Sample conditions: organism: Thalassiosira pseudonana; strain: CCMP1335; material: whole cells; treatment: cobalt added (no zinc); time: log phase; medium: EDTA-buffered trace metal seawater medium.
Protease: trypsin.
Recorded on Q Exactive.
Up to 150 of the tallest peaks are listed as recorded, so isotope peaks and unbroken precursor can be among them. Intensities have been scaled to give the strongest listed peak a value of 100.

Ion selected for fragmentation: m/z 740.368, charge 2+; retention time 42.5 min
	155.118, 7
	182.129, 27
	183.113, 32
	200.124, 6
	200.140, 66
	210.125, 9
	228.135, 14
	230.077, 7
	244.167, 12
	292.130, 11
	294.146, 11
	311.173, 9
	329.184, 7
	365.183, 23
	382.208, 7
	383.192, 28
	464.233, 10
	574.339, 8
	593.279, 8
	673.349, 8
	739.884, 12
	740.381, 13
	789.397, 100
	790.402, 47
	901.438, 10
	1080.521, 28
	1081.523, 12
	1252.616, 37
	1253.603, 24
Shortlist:
1. QVTAYQPVEESTK | high, 99%
Calculated monoisotopic mass: 1478.7253 Da | Explained intensity: 66% | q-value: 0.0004 | Residues whose order the peaks leave open: Q1-V2, Y5-Q6, P7-V8, E10-K13
Identified fragments: 200.14 is a2; 210.13 is b2-H2O; 228.14 is b2; 292.13 is int. YQ; 311.17 is b3-H2O; 329.18 is b3; 382.21 is b4-H2O; 383.19 is b4-NH3; 464.23 is y4; 593.28 is y5; 789.40 is y7; 790.40 is y7 isotope; 1080.52 is y9; 1081.52 is y9 isotope; 1252.62 is y11